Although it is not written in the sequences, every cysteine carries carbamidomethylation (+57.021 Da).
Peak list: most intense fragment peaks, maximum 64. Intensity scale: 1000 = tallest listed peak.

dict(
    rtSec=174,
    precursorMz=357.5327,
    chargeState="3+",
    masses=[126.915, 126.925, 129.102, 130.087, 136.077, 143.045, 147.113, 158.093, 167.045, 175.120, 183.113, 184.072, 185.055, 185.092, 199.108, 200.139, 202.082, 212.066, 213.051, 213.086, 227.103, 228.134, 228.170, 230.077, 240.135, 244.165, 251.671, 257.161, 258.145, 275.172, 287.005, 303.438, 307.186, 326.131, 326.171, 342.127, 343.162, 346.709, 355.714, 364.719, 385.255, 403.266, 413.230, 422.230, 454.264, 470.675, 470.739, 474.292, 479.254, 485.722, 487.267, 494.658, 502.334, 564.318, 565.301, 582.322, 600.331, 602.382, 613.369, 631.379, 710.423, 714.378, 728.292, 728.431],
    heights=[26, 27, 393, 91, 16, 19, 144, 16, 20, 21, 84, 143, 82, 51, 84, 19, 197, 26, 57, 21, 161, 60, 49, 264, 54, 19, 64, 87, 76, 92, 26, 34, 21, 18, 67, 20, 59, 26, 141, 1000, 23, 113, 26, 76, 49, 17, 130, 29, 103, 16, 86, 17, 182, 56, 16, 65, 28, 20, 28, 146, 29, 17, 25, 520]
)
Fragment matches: 147.11 y1 +K; 275.17 y2 +Q; 403.27 y3 +K; 502.33 y4 +V; 251.67 y4(2+); 631.38 y5 +E; 728.43 y6 +P; 364.72 y6(2+); 422.23 y7(2+) +D; 479.25 y8(2+) +N; 228.13 b2 +IN; 343.16 b3 +D; 129.10 y1-H2O; 130.09 y1-NH3; 257.16 y2-H2O; 258.15 y2-NH3; 385.26 y3-H2O; 613.37 y5-H2O; 307.19 y5-H2O(2+); 710.42 y6-H2O; 355.71 y6-H2O(2+); 413.23 y7-H2O(2+); 470.74 y8-NH3(2+); 326.13 b3-NH3; 200.14 a2; 185.09 internal DP-CO; 199.11 internal PE-CO; 202.08 internal ND-CO; 213.09 internal DP; 227.10 internal PE; 228.17 internal VK; 230.08 internal ND; 326.17 internal PEV; 454.26 internal PEVK; 582.32 internal PEVKQ
Assignment: INDPEVKQK
Confidence: very high, 99%
Alternatives: none found
Modifications: none
Molecular formula: C46H79N13O16
Monoisotopic mass: 1069.5768 Da
Precursor mass error: -0.5 ppm
Share of listed intensity explained: 82%
Bonds covered: 8 of 8
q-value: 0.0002
Observed mass: 1069.576 Da

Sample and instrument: enzyme=trypsin. The technique used to fragment the peptides was HCD.